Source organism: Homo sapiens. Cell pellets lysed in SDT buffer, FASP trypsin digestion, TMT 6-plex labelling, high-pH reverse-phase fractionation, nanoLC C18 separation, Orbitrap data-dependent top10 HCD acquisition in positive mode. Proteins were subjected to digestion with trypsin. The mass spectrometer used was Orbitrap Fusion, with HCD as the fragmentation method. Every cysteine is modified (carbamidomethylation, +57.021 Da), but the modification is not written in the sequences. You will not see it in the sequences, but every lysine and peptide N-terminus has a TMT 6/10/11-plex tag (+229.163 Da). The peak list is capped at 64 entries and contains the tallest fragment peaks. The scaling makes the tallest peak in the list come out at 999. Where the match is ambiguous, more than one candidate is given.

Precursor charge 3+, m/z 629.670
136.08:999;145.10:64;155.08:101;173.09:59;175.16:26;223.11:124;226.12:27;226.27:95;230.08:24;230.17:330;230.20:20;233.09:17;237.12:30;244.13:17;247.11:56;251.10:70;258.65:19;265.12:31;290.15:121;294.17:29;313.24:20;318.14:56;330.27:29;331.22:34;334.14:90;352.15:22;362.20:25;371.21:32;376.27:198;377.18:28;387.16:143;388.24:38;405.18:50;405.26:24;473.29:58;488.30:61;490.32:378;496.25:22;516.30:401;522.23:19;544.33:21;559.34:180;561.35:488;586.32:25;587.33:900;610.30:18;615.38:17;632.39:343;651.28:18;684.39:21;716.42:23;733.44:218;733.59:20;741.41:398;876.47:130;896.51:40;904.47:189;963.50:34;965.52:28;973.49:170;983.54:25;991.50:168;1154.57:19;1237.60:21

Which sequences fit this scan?
TGQAPGYSYTAANK (prob. 99%)

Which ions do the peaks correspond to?
376.27 → y1
490.32 → y2
561.35 → y3
632.39 → y4
733.44 → y5
896.51 → y6
983.54 → y7
331.22 → b1
388.24 → b2
516.30 → b3
587.33 → b4
684.39 → b5
741.41 → b6
904.47 → b7
991.50 → b8
1154.57 → b9
473.29 → y2-NH3
544.33 → y3-NH3
965.52 → y7-H2O
973.49 → b8-H2O
1237.60 → b10-H2O
488.30 → a3
559.34 → a4
876.47 → a7
145.10 → int TA-CO
155.08 → int PG
173.09 → int TA
223.11 → int YS-CO
226.12 → int APG
233.09 → int YS-H2O
237.12 → int YT-CO
244.13 → int TAA
247.11 → int YT-H2O
251.10 → int YS
265.12 → int YT
318.14 → int PGY
334.14 → int SYT-H2O
352.15 → int SYT
405.18 → int PGYS
136.08 → Imm-Y
230.17 → cleaved tag

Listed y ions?
y1, y2, y3, y4, y5, y6 and y7.

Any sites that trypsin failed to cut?
No.